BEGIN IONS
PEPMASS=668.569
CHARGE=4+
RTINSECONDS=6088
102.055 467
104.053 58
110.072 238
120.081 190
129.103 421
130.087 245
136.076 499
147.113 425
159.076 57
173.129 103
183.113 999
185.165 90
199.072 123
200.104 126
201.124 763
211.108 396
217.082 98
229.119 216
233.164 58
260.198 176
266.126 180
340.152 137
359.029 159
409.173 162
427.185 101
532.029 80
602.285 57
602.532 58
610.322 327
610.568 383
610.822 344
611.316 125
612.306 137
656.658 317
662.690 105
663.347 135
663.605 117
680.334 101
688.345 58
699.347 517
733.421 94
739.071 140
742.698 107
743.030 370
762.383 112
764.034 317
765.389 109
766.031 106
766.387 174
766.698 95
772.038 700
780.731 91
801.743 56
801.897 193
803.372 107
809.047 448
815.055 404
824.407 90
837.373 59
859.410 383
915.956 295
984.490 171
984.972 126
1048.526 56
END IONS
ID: EVESMGAHLN(deam)AYSTREHTAYYIK
Confidence: very strong
Modified residues: deamidation on N10; Protein: Cytochrome b-c1 complex subunit 1, mitochondrial (UQCRC1, P31930); Protein positions: 112-134; Protein's organism: Homo sapiens; Residues the ladder does not order: E1-V2, Y12-Y21
Peak annotations:
147.113,y1
260.198,y2
766.387,y12++
801.897,y13++
859.410,y14++
915.956,y15++
984.490,y16++
656.658,y16+++
680.334,y17+++
1048.526,y18++
699.347,y18+++
743.030,y19+++
772.038,y20+++
815.055,y21+++
229.119,b2
129.103,y1-H2O
130.087,y1-NH3
211.108,b2-H2O
340.152,b3-H2O
427.185,b4-H2O
102.055,a1
201.124,a2
199.072,internal ES-H2O
217.082,internal ES
266.126,internal GAH
104.053,M immonium
110.072,H immonium
136.076,Y immonium

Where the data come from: Source species: Homo sapiens. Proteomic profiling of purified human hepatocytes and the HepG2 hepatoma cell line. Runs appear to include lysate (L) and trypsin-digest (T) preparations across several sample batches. Peptides were produced with trypsin as the protease. How were the ions fragmented? By HCD.